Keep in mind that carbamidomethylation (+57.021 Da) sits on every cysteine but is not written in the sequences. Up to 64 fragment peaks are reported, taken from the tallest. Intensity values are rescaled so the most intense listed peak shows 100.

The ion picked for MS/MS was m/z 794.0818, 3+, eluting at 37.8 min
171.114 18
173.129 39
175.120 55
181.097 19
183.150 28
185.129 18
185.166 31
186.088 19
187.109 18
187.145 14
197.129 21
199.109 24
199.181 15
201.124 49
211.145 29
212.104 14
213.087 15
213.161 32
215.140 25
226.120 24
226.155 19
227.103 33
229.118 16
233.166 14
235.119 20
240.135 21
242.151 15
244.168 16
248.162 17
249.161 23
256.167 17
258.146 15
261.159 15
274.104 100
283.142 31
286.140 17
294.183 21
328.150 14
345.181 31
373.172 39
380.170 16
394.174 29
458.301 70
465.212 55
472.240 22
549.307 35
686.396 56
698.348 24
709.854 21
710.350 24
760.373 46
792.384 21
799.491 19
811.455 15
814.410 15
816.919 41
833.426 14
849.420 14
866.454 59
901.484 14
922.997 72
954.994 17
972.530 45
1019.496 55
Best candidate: TGDVVIVLTGWRPGSGFTNTM[Oxidation]R
Confidence in the match: 0.85
Modifications: oxidation on M21
Formula: C104H166N30O32S
Calculated monoisotopic mass: 2379.2005 Da
Error: +9.7 ppm
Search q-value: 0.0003
From protein: Pyruvate kinase (PKM, A0A286Y0L7)
Taxon: Cavia porcellus
Residues whose order the peaks leave open: T1-D3, I6-L8, T9-G14, S15-N19, T20-M21
Annotation:
y1+: 175.120
y3++: 212.104
b3+: 274.104
b4+: 373.172
y8++: 465.212
b5+: 472.240
y14-CH4SO++: 760.373
y14++: 792.384
y17-CH4SO++: 922.997
y17++: 954.994
y10-CH4SO+: 1019.496

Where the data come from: Species in the dataset: Rattus norvegicus and Cavia porcellus. Whole cochlear tissue from healthy guinea pigs and rats was profiled by label-free proteomics to build a cochlear proteome for each species and to compare protein expression between left and right ears. Proteins were separated by SDS-PAGE and gel slices analysed separately; only a subset of gel-slice runs from one animal per species is present here. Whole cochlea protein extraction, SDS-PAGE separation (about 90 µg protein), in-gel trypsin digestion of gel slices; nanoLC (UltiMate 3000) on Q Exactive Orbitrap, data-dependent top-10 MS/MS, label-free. Sample details: run type: fraction series; material: cochlea (whole tissue); health: healthy; extract: SDS-PAGE in-gel trypsin digest; fraction: gel slice 4. The protease here was trypsin. Spectra were acquired by HCD fragmentation; the instrument was Q Exactive.